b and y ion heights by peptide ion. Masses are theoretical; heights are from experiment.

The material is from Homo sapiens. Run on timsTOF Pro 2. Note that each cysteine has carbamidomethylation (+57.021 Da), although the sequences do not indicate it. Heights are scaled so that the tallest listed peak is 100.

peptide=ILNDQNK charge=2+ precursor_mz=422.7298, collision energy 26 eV
261.156[86%] = y2
389.214[14%] = y3
504.241[100%] = y4
618.284[95%] = y5
731.368[53%] = y6

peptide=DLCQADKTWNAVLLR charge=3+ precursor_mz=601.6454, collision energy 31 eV
229.118[35%] = b2
288.203[50%] = y2
389.149[27%] = b3
401.287[22%] = y3
500.355[88%] = y4
550.832[74%] = y9²⁺
571.393[47%] = y5
588.245[35%] = b5
608.346[27%] = y10²⁺
643.864[52%] = y11²⁺
652.290[77%] = b11²⁺
685.436[66%] = y6
707.894[38%] = y12²⁺
787.909[35%] = y13²⁺
871.515[20%] = y7
972.562[100%] = y8
1100.657[47%] = y9
1118.494[44%] = b9
1215.684[32%] = y10
1286.722[35%] = y11

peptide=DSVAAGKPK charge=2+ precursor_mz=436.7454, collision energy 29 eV
244.166[71%] = y2
373.172[99%] = b4
429.282[44%] = y4
500.319[100%] = y5
571.356[12%] = y6
670.425[46%] = y7